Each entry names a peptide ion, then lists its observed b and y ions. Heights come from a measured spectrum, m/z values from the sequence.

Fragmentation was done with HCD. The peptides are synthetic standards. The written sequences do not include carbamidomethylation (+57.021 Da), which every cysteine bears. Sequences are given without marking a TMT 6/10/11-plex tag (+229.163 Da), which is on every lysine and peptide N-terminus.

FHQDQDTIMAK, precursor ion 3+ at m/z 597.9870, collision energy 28
289.680 3 y3²⁺
321.682 5 b3²⁺
346.222 1 y4²⁺
376.276 23 y1
379.195 16 b4²⁺
443.224 18 b5²⁺
447.313 59 y2
500.738 56 b6²⁺
514.298 11 b2
551.262 69 b7²⁺
575.802 2 y8²⁺
578.353 100 y3
607.804 19 b8²⁺
642.356 4 b3
673.324 7 b9²⁺
691.437 21 y4
708.843 2 b10²⁺
757.383 6 b4
792.485 10 y5
885.442 2 b5
907.512 6 y6
1000.469 3 b6
1035.571 1 y7
1101.516 3 b7
1150.598 1 y8
1214.600 2 b8

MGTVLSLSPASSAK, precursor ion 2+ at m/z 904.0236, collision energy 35
361.211 36 b1
376.276 46 y1
418.232 16 b2
447.313 23 y2
519.280 49 b3
534.345 21 y3
618.348 71 b4
621.377 24 y4
692.414 6 y5
731.432 58 b5
789.467 100 y6
818.464 49 b6
876.499 70 y7
931.548 32 b7
989.583 21 y8
1018.580 44 b8
1076.615 44 y9
1186.670 4 b10
1189.699 29 y10
1273.702 4 b11
1288.767 8 y11
1360.734 3 b12
1389.815 3 y12
1431.771 4 b13
1446.837 12 y13

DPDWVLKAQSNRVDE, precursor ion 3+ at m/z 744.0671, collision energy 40
148.060 2 y1
263.087 5 y2
345.197 100 b1
442.250 3 b2
518.257 2 y4
557.277 65 b3
632.300 3 y5
638.346 4 y9²⁺
656.887 21 b7²⁺
692.405 8 b8²⁺
694.888 8 y10²⁺
719.332 7 y6
756.435 7 b9²⁺
799.951 3 b10²⁺
837.462 23 y12²⁺
842.425 13 b5
847.390 5 y7
856.972 5 b11²⁺
894.976 2 y13²⁺
918.428 13 y8
943.502 25 y14²⁺
955.509 5 b6
1275.685 3 y9
1388.770 4 y10

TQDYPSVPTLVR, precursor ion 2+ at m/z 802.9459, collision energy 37
175.119 43 y1
274.187 4 y2
331.218 21 b1
387.271 2 y3
459.276 11 b2
574.303 100 b3
585.372 20 y5
684.440 4 y6
737.367 34 b4
771.472 8 y7
834.419 4 b5
868.525 40 y8
921.452 23 b6
1020.520 26 b7
1031.588 81 y9
1146.615 10 y10
1218.620 4 b9
1274.674 10 y11
1331.704 2 b10
1430.773 7 b11

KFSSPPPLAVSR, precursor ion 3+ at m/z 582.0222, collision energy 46
175.119 55 y1
262.151 11 y2
294.218 22 b1²⁺
321.700 8 y6²⁺
361.219 8 y3
367.752 21 b2²⁺
370.227 9 y7²⁺
411.268 44 b3²⁺
432.257 15 y4
454.784 100 b4²⁺
503.310 8 b5²⁺
545.341 12 y5
551.837 4 b6²⁺
587.428 15 b1
600.363 3 b7²⁺
642.393 39 y6
656.905 2 b8²⁺
692.424 1 b9²⁺
739.446 27 y7
821.529 6 b3
836.499 19 y8
908.561 5 b4
923.531 4 y9
1010.563 5 y10
1157.631 4 y11

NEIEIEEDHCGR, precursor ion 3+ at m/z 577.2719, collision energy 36
175.119 13 y1
232.140 6 y2
265.119 17 y4²⁺
322.632 9 y5²⁺
344.213 8 b1
387.153 2 y6²⁺
392.171 23 y3
451.675 6 y7²⁺
473.256 66 b2
508.217 3 y8²⁺
529.230 42 y4
586.340 41 b3
644.257 19 y5
669.822 2 b9²⁺
715.382 100 b4
773.299 33 y6
828.466 17 b5
902.342 38 y7
957.509 12 b6
1015.426 12 y8
1144.469 5 y9
1201.579 8 b8